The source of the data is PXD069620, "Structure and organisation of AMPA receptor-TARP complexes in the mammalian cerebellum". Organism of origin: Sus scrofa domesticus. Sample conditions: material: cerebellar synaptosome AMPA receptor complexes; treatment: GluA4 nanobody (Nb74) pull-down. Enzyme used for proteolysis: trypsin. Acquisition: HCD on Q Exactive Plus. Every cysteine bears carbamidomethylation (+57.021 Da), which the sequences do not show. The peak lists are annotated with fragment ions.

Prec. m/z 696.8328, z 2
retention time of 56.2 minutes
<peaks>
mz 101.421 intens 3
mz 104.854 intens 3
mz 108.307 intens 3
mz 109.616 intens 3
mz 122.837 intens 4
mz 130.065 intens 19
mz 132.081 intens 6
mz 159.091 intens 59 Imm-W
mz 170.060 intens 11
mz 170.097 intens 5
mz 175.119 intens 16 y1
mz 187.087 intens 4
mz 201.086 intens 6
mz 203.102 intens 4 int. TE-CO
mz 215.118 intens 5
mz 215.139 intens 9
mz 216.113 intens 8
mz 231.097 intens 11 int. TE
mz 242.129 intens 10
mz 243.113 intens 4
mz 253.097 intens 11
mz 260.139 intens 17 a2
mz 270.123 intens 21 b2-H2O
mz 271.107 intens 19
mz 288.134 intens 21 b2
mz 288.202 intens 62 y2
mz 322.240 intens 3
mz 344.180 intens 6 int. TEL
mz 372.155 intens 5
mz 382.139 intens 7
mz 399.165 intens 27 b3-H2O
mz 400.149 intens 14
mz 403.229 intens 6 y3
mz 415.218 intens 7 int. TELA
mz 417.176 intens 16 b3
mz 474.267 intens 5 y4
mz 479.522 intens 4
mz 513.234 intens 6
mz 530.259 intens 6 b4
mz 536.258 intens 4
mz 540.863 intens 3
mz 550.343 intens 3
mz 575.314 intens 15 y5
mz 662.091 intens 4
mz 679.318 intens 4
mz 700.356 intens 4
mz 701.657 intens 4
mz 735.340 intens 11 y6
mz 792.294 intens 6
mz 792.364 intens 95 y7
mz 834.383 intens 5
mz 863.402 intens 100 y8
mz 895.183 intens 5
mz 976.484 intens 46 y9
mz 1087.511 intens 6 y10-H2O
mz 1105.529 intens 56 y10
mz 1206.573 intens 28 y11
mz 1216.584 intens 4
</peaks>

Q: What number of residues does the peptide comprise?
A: Length: 12 residues.

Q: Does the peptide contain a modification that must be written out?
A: None to report.

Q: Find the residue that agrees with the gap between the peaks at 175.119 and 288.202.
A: Between the peaks lies a gap of 113.083, matching leucine or isoleucine (L/I), for which the residue mass is 113.084.

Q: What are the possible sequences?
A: WTELAGCTADLR (prob. 0.99)